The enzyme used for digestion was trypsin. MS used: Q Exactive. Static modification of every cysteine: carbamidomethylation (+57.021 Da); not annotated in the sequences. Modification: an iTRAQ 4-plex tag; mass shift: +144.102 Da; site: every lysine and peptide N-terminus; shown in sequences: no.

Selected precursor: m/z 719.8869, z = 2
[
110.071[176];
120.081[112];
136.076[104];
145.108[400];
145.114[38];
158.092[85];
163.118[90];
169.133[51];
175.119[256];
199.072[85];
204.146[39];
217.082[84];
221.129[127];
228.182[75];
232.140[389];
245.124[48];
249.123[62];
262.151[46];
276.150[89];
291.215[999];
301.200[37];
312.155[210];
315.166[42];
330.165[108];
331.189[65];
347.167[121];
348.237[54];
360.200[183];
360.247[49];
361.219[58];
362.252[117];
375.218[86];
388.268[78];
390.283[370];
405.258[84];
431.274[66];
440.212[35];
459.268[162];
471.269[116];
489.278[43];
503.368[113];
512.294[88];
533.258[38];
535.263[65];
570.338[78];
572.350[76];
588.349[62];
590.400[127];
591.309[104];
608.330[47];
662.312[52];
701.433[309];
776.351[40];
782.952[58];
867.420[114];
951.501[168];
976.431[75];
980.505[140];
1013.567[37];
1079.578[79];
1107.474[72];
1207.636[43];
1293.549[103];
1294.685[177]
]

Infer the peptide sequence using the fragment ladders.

The uncharged mass of the precursor at m/z 719.8869 (2+) is 1437.759 Da.

Reading the y ions from the C-terminus, with water plus a proton (19.018) as the start:
y1 175.119: +156.101 = R
y2 262.151: +87.032 = S
y3 361.219: +99.068 = V
y5 591.309: +230.090 = possibly E + T, or M + V
y7 867.420: +276.111 = possibly E + F
y8 980.505: +113.085 = L/I
y9 1079.578: +99.073 = V
y10 1207.636: +128.058 = Q
Between the last y ion and the whole peptide (MH+): 231.13 = S with the terminal +144.10

The b ladder begins at 1.007 (a proton) and is read from the N-terminus:
b1 232.140: +231.133 = S with the terminal +144.10
b2 360.200: +128.060 = Q
b3 459.268: +99.068 = V
b4 572.350: +113.082 = L/I

These singly charged ions give only part of the sequence: SQVL<276.111><230.090>VSR. I and L are not distinguished.

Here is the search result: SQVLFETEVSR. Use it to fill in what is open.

FE accounts for the 276.111 gap (calc. 276.111).
TE accounts for the 230.090 gap (calc. 230.090).
Peptide mass: 1437.759 Da (calculated).

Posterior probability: 0.99
Peak assignments: tag ion = 145.108, b1 = 232.140, y1 = 175.119, int. TEV-H2O = 312.155, b2 = 360.200, b3 = 459.268, y8 = 980.505, y7 = 867.420, immonium F = 120.081, int. TEV = 330.165, y5 = 591.309, y1-NH3 = 158.092, y9 = 1079.578, b4 = 572.350, a3 = 431.274, y3 = 361.219, y2-NH3 = 245.124, y2 = 262.151, y10 = 1207.636, a1 = 204.146